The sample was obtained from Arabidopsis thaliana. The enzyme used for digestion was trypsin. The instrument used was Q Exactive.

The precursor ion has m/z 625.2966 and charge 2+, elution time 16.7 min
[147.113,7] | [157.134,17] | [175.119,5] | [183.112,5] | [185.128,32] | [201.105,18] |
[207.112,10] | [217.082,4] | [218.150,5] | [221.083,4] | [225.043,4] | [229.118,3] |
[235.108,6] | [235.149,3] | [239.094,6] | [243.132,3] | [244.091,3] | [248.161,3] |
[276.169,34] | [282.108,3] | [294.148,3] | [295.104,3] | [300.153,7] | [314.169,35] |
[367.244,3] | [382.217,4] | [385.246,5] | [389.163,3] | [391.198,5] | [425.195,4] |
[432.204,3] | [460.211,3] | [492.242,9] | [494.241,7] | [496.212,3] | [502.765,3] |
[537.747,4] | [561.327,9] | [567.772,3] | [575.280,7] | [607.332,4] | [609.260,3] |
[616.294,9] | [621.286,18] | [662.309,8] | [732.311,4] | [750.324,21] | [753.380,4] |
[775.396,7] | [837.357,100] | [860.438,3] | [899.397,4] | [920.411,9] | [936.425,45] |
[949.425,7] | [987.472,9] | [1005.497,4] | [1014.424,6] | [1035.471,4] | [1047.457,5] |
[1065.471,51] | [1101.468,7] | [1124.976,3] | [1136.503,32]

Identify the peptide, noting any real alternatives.
IAEVSEETDTR [almost certain]

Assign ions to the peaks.
157.13 = a2, 175.12 = y1, 185.13 = b2, 217.08 = internal SE, 229.12 = internal EV, 276.17 = y2, 300.15 = internal AEV, 314.17 = b3, 391.20 = y3, 460.21 = y8-17^2, 492.24 = y4, 616.29 = precursor-18^2, 621.29 = y5, 732.31 = y6-18, 750.32 = y6, 837.36 = y7, 936.43 = y8, 1047.46 = y9-18, 1065.47 = y9, 1136.50 = y10

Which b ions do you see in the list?
b2 and b3.

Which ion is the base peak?
Ion y7 is the peak at m/z 837.357: the last 7 residues (SEETDTR), charge 1+.